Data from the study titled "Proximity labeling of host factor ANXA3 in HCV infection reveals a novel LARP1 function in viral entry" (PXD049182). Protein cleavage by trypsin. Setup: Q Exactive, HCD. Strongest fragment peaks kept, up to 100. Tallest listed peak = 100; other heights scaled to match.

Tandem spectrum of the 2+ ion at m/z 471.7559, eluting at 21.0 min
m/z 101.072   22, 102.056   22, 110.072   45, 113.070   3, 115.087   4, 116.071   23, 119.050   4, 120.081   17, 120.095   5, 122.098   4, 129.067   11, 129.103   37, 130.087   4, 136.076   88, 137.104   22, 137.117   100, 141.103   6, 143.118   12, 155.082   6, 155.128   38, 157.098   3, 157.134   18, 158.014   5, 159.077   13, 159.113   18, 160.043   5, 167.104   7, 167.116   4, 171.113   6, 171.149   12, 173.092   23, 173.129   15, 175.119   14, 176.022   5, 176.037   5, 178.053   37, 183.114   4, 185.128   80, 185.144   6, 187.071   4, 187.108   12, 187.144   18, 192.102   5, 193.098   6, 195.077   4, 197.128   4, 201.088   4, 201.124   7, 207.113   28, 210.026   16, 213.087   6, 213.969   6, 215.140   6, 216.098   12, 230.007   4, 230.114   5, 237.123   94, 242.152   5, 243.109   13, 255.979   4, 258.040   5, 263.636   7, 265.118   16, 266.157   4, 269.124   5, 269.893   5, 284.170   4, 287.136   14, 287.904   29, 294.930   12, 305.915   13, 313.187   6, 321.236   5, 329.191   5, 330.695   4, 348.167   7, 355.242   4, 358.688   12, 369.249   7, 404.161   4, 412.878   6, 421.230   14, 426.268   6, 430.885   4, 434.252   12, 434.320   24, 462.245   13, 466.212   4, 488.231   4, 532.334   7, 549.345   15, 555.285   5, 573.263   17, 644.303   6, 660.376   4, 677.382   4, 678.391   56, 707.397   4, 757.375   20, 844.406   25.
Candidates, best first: {"TYEDLK[Label:13C(6)15N(2)]R[Label:13C(6)15N(4)]": "99%"}
Chemical formula: C28[13C]12H65N5[15N]6O14; Calculated mass: 941.4937 Da; Matched intensity: 30%; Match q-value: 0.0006; Protein: Splicing factor 3A subunit 3 (SF3A3, Q12874); Protein positions: 491-497; Stretches of unproven order: none
Fragment ions: 185.128: y1, 321.236: y2, 434.320: y3, 549.345: y4, 678.391: y5, 421.230: y6^2+, 265.118: b2, 167.116: y1-H2O, 660.376: y5-H2O, 330.695: y5-H2O^2+, 237.123: a2, 102.056: imm(E), 136.076: imm(Y)